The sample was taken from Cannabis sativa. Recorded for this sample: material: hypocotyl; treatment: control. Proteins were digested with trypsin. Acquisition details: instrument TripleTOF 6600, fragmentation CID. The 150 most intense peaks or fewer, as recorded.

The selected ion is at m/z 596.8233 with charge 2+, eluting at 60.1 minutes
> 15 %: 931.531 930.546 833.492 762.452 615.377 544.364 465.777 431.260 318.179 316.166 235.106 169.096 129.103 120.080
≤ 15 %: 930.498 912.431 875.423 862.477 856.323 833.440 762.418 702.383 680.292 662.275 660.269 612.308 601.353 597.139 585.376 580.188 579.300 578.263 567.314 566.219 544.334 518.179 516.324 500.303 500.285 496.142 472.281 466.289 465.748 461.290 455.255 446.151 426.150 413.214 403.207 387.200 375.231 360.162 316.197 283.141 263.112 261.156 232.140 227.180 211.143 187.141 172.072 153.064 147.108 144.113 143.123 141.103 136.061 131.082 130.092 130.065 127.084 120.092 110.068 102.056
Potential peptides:
- DFPAFALLGNK (firm)
Formula: C57H85N13O15 | Precursor error: +2.7 ppm | Matched intensity: 61% | Backbone bonds with an ion: 7 of 10 | Observed mass: 1191.632 Da | Order taken from the database: D1-F2, A6-L7, N10-K11
Peak annotations:
261.156: y2
318.179: y3
431.260: y4
615.377: y6
762.452: y7
833.492: y8
930.546: y9
465.777: y9^2
360.162: b3
578.263: b5
129.103: y1-H2O
235.106: a2
141.103: internal-PA-CO
169.096: internal-PA
172.072: internal-GN
316.166: internal-FPA
500.285: internal-PAFAL
120.080: immonium F